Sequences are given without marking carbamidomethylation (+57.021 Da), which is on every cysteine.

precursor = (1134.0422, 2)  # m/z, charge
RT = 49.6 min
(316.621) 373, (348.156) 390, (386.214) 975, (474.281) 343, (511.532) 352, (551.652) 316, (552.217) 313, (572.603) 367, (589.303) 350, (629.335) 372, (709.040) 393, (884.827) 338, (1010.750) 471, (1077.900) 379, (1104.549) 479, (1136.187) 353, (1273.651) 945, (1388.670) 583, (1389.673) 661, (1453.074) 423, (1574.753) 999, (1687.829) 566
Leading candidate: AEFMTLWDGLTSTNASGVPNR 0.90
Mods: none; Elemental formula: C98H151N27O33S; Calculated monoisotopic mass: 2266.0688 Da; Error: +0.4 ppm; Matched intensity: 51%; Backbone bonds with an ion: 7 of 20; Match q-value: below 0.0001; Source protein: Membrane-spanning ATPase-like protein (CTHT_0034230, G0S654); Residues: 235-255; Protein's organism: Chaetomium thermophilum; Measured neutral mass: 2266.070 Da; Residues whose order the peaks leave open: A1-F3, M4-T5, G9-A15, S16-V18, P19-R21
Annotated peaks:
- b3, 348.156
- y3, 386.214
- y6, 629.335
- y13, 1273.651
- y14, 1388.670
- y14 isotope, 1389.673
- y15, 1574.753
- y16, 1687.829

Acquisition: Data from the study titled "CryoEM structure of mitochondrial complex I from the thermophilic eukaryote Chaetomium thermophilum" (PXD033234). This sample is of Thermochaetoides thermophila origin. The protease used was trypsin. These are HCD spectra acquired on Orbitrap Fusion Lumos.